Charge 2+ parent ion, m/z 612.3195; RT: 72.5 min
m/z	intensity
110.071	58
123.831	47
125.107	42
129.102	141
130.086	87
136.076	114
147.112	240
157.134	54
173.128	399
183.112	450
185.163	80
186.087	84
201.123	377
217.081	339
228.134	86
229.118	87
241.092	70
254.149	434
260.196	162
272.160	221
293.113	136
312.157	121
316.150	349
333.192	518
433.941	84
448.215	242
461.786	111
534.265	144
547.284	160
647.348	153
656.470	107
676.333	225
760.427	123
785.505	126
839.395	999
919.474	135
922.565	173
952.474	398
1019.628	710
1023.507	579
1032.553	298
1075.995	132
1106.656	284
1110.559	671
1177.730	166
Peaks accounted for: y1 +K = 147.112, y2 +W = 333.192, y3 +D = 448.215, y4 +V = 547.284, y5 +E = 676.333, y6 +Y = 839.395, y7 +L = 952.474, y8 +A = 1023.507, y9 +S = 1110.559, b2 +LS = 201.123, b3 +A = 272.160, y1-H2O = 129.102, y1-NH3 = 130.086, b2-H2O = 183.112, b3-H2O = 254.149, a2 = 173.128, EV internal = 229.118, YE internal = 293.113, immonium Y = 136.076
Best match: LSALYEVDWK
Confidence: 99%
Competing matches: none found
Molecular formula: C58H86N12O17
Precursor mass error: +0.9 ppm
Bonds covered: 9 of 9
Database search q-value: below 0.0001
From protein: Uncharacterized leukocidin-like protein 1 (SAV2004, Q99SN8)
Protein positions: 313-322
Further peaks fit a co-eluting peptide: ISEVLNASPHEGLILLK, 3+, precursor 611.69. Ions: y2 = 260.196, y6 = 656.470, y8 = 922.565, y9 = 1019.628, y10 = 1106.656

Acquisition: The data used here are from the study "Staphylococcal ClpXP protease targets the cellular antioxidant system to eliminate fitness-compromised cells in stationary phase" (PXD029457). Source species: Staphylococcus aureus. Proteolysis was carried out with trypsin. Source instrument: Orbitrap Fusion Lumos.